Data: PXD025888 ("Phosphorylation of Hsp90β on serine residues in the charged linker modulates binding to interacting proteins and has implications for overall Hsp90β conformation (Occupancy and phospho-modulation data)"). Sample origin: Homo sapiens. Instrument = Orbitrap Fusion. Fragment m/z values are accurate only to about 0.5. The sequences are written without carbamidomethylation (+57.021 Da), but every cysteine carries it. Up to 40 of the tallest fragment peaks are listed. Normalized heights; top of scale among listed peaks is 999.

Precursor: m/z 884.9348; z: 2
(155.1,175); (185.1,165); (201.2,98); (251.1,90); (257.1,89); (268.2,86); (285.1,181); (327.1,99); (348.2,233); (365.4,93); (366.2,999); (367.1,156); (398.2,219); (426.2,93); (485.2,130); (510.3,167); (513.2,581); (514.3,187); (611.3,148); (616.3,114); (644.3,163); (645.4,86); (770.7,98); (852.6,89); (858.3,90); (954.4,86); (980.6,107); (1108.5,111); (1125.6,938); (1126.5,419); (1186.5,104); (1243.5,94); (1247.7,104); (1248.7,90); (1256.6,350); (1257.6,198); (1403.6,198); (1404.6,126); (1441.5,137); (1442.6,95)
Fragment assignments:
* 155.1 = y1
* 268.2 = y2
* 510.3 = y5
* 611.3 = y6
* 1125.6 = y11
* 1256.6 = y12
* 1403.6 = y13
* 366.2 = b3
* 513.2 = b4
* 644.3 = b5
* 251.1 = y2-NH3
* 1108.5 = y11-NH3
* 348.2 = b3-H2O
* 201.2 = a2
* 485.2 = a4
* 616.3 = a5
* 367.1 = b3 isotope
* 514.3 = b4 isotope
* 645.4 = b5 isotope
* 1126.5 = y11 isotope
* 1257.6 = y12 isotope
* 1404.6 = y13 isotope
Peptide: DIHFMPCSGLTGANIK[+8.0142]
Probability: 50%
Competing matches: DIHFMPCSGLTGANLK[+8.0142] (confidence 50%)
The sequence fits with Ile and with Leu.
Measured neutral mass: 1767.855 Da